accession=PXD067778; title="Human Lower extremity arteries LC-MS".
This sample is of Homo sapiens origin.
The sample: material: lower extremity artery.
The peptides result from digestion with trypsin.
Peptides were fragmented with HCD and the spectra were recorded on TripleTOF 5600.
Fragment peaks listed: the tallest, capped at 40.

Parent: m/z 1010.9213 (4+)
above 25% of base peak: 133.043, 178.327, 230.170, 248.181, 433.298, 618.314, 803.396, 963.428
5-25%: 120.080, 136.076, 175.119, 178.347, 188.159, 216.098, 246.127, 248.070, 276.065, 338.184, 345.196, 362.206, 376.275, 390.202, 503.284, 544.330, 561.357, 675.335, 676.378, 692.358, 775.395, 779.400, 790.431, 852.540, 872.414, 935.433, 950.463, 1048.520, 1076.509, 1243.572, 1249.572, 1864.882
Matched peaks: y1 = 376.28 | y2 = 433.30 | y3 = 561.36 | y4 = 676.38 | y5 = 790.43 | y6 = 950.46 | y9 = 1249.57 | b1 = 390.20 | b2 = 503.28 | b3 = 618.31 | b4 = 675.34 | b5 = 803.40 | b6 = 963.43 | b7 = 1076.51 | y3-17 = 544.33 | a1 = 362.21 | a5 = 775.40 | a6 = 935.43 | a7 = 1048.52 | internal SQ = 216.10 | internal C[Carbamidomethyl]S = 248.07 | internal C[Carbamidomethyl]D = 276.07 | immonium F = 120.08 | immonium C(cam) = 133.04 | cleaved tag = 230.17
ID: [TMT6plex]-C[Carbamidomethyl]IDGQC[Carbamidomethyl]IC[Carbamidomethyl]DDGFTGEDC[Carbamidomethyl]SQLAC[Carbamidomethyl]PSDC[Carbamidomethyl]NDQGK[TMT6plex] (probable)
Modified residues: a TMT 6/10/11-plex tag on the N-terminus, carbamidomethylation on C1, carbamidomethylation on C6, carbamidomethylation on C8, carbamidomethylation on C17, carbamidomethylation on C22, carbamidomethylation on C26 and a TMT 6/10/11-plex tag on K31
Chemical formula: C153[13C]8H252N44[15N]2O63S6
Precursor mass error: +2.4 ppm
Bond coverage: 14 of 30
Observed mass: 4039.656 Da